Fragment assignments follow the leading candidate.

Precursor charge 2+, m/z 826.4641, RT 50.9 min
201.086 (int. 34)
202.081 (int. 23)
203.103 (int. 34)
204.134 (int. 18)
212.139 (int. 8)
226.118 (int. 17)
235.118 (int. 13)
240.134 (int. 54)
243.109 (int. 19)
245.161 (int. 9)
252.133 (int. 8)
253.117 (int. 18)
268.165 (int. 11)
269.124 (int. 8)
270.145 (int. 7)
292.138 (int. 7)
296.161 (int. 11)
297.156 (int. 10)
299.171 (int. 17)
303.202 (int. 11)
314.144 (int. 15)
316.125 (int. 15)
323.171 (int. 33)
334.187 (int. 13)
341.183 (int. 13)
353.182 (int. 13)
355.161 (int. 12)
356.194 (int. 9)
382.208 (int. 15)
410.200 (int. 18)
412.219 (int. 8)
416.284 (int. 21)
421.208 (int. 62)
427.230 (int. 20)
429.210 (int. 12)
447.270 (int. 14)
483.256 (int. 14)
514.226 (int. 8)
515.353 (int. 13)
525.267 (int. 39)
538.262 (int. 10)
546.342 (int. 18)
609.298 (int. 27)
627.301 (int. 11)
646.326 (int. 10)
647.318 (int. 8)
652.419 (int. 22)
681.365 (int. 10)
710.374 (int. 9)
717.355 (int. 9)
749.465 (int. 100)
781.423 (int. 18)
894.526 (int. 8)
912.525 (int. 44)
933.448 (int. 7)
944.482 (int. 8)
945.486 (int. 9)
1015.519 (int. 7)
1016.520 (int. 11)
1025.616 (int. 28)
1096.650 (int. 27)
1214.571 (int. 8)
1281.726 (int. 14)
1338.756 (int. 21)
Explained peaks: -
Suggested sequence: no reliable match
Precursor neutral mass: 1650.914 Da

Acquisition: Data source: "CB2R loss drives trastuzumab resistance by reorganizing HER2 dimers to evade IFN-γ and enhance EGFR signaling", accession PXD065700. The sample was sourced from Homo sapiens. Experimental condition: strain: HEK293T; material: cells; genotype: wild type. Cleaved with trypsin. Fragmentation: HCD; instrument: Q Exactive.